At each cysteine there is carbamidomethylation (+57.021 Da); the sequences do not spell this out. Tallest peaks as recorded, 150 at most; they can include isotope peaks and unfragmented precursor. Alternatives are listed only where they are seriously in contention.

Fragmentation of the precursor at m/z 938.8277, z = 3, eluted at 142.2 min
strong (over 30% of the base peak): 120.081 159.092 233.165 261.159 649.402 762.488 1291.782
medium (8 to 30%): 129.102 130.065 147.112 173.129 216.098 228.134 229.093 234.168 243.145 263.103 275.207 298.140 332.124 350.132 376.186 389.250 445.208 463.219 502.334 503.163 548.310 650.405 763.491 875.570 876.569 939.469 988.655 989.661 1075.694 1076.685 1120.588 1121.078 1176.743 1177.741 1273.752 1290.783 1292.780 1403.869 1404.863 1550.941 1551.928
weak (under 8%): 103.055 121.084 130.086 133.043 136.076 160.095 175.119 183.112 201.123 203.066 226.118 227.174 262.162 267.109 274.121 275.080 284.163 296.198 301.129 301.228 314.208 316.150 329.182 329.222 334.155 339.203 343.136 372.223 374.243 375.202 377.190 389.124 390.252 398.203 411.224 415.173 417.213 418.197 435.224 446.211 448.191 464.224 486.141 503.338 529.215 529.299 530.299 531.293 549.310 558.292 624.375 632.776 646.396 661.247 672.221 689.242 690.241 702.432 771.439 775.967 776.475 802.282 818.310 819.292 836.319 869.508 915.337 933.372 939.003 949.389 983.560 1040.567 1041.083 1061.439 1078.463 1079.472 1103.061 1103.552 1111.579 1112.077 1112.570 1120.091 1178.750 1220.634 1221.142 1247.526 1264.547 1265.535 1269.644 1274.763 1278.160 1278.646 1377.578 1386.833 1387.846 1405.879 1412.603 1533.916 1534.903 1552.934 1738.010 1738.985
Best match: LFDSICNNNWFINTSLILFLNKK
P(correct): 0.99
Elemental formula: C131H200N32O35S; Explained intensity: 76%; Bond coverage: 18 of 22; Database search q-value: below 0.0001; From protein: Guanine nucleotide-binding protein G(z) subunit alpha (Gnaz, O70443); Protein positions: 250-272; Organism: Mus musculus; Measured neutral mass: 2813.461 Da; Residues the ladder does not order: L1-F2, C6-N9
Matched peaks: 147.112 = y1+, 275.207 = y2+, 389.250 = y3+, 502.334 = y4+, 649.402 = y5+, 762.488 = y6+, 875.570 = y7+, 988.655 = y8+, 1075.694 = y9+, 1176.743 = y10+, 1290.783 = y11+, 1403.869 = y12+, 702.432 = y12++, 1550.941 = y13+, 775.967 = y13++, 1120.091 = y18++, 261.159 = b2+, 376.186 = b3+, 463.219 = b4+, 1078.463 = b9+, 1264.547 = b10+, 129.102 = y1-H2O+, 130.086 = y1-NH3+, 372.223 = y3-NH3+, 1273.752 = y11-NH3+, 1386.833 = y12-NH3+, 1533.916 = y13-NH3+, 1111.579 = y18-NH3++, 445.208 = b4-H2O+, 558.292 = b5-H2O+, 1061.439 = b9-NH3+, 1247.526 = b10-NH3+, 233.165 = a2+, 435.224 = a4+, 173.129 = internal SI-CO, 183.112 = internal SI-H2O, 201.123 = internal SI, 203.066 = internal DS, 216.098 = internal NT, 227.174 = internal LI, 228.134 = internal IN, 229.093 = internal NN, 243.145 = internal NK, 263.103 = internal FD, 274.121 = internal IC, 275.080 = internal CN, 296.198 = internal SLI-H2O, 298.140 = internal DSI-H2O, 301.129 = internal NW, 314.208 = internal SLI, 316.150 = internal DSI, 329.182 = internal INT, 332.124 = internal FDS-H2O, 334.155 = internal WF, 343.136 = internal NNN, 350.132 = internal FDS, 374.243 = internal ILF, 375.202 = internal FIN, 389.124 = internal CNN, 415.173 = internal NNW, 503.163 = internal CNNN, 529.215 = internal NNNW, 120.081 = immonium F, 133.043 = immonium C(cam), 159.092 = immonium W, 121.084 = immonium F isotope, 160.095 = immonium W isotope, 234.168 = a2+ isotope, 262.162 = b2+ isotope, 377.190 = b3+ isotope, 390.252 = y3+ isotope, 446.211 = b4-H2O+ isotope, 464.224 = b4+ isotope, 503.338 = y4+ isotope, 650.405 = y5+ isotope, 763.491 = y6+ isotope, 776.475 = y13++ isotope, 876.569 = y7+ isotope, 989.661 = y8+ isotope, 1079.472 = b9+ isotope, 1112.077 = y18-NH3++ isotope, 1112.570 = y18-NH3++ 2nd isotope, 1177.741 = y10+ isotope, 1178.750 = y10+ 2nd isotope, 1274.763 = y11-NH3+ isotope, 1291.782 = y11+ isotope, 1292.780 = y11+ 2nd isotope, 1387.846 = y12-NH3+ isotope, 1404.863 = y12+ isotope

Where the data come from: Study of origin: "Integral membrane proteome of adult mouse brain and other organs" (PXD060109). Species of origin: Mus musculus. Label-free quantitative proteomics of integral membrane fractions from brain and other organs of adult wild-type mice, used to compare the abundance of calcium transport systems (PMCA, NCX, SERCA) across tissues. There is one run per tissue. Experimental condition: genotype: wild type; material: forebrain; extract: integral membrane fraction (carbonate-extracted); time: adult. Protease for the digest: trypsin.